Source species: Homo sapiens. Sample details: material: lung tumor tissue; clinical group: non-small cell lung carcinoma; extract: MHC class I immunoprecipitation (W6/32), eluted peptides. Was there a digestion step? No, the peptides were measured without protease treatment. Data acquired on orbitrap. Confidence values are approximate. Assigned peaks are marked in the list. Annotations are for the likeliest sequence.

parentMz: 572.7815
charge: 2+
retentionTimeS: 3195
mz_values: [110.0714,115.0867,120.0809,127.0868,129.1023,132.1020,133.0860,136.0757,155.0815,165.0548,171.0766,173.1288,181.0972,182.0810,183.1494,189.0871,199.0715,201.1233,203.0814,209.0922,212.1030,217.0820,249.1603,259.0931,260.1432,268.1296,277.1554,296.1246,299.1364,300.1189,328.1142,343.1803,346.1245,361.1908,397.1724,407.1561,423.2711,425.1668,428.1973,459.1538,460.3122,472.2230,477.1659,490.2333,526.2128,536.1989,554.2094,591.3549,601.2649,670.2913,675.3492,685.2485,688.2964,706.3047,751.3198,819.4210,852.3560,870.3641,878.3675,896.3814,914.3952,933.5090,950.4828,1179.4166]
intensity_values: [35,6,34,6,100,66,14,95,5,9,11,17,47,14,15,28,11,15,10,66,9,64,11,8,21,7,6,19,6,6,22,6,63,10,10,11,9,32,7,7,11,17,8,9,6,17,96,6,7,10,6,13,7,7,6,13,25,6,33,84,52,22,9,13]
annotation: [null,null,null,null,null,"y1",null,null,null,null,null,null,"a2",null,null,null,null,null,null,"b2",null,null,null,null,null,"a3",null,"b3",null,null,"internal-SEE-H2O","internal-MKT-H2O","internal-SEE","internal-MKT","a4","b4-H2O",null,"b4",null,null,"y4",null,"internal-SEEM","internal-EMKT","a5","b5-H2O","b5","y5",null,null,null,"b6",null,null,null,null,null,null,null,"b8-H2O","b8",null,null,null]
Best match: (-17.03)-QPSEEMKTVL
Estimated confidence: almost certain, 99%
Close rivals: nothing close
Chemical formula: C49H81N11O18S | Calculated mass: 1143.5482 Da | Precursor mass error: +0.2 ppm | Cleavages seen: 7 of 9 | Protein match: TBC1 domain family member 5 (TBC1D5, Q92609) | Organism: Homo sapiens | Precursor neutral mass: 1143.548 Da | Residues whose order the peaks leave open: Q1-P2, K7-T8